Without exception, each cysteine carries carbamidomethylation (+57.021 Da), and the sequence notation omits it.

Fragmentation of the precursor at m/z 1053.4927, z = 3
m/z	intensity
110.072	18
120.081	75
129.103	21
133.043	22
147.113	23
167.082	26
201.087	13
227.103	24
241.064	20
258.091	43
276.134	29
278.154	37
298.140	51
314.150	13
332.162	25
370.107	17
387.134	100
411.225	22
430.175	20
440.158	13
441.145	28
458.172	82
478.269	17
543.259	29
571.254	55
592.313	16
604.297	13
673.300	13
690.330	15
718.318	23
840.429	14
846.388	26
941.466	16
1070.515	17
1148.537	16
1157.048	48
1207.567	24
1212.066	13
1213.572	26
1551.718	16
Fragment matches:
| m/z | ion |
|---|---|
| 147.113 | y1 |
| 278.154 | y2 |
| 478.269 | y4 |
| 592.313 | y5 |
| 840.429 | y7 |
| 941.466 | y8 |
| 1070.515 | y9 |
| 1207.567 | y10 |
| 604.297 | y10(2+) |
| 1157.048 | y21(2+) |
| 258.091 | b2 |
| 387.134 | b3 |
| 458.172 | b4 |
| 571.254 | b5 |
| 718.318 | b6 |
| 846.388 | b7 |
| 129.103 | y1-H2O |
| 1148.537 | y21-NH3(2+) |
| 1212.066 | y22-H2O(2+) |
| 440.158 | b4-H2O |
| 133.043 | a1 |
| 430.175 | a4 |
| 543.259 | a5 |
| 690.330 | a6 |
| 201.087 | internal EA |
| 227.103 | internal PE |
| 276.134 | internal FQ |
| 298.140 | internal PEA |
| 314.150 | internal PSF-H2O |
| 332.162 | internal PSF |
| 411.225 | internal PEAL |
| 110.072 | imm H |
| 120.081 | imm F |
Best hit: CPEALFQPSFLGMESSGIHETTFNSIMK
P(correct): 99%
Modifications: only the fixed ones
Bond coverage: 14 of 27
Order taken from the database: C1-P2, P8-I18, T22-F23, S25-I26

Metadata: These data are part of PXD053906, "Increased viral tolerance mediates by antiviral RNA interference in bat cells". The sample was taken from Pteropus alecto. Recorded for this sample: strain: PaKi (bat kidney cell line); material: cell lysate immunoprecipitate; treatment: Sindbis virus (SINV-GFP) infection; dose: MOI 0.5; time: 24 h post infection; extract: IgG control pull-down. Protease used: trypsin. Mass spectrometer: Q Exactive HF. Fragmentation method: HCD.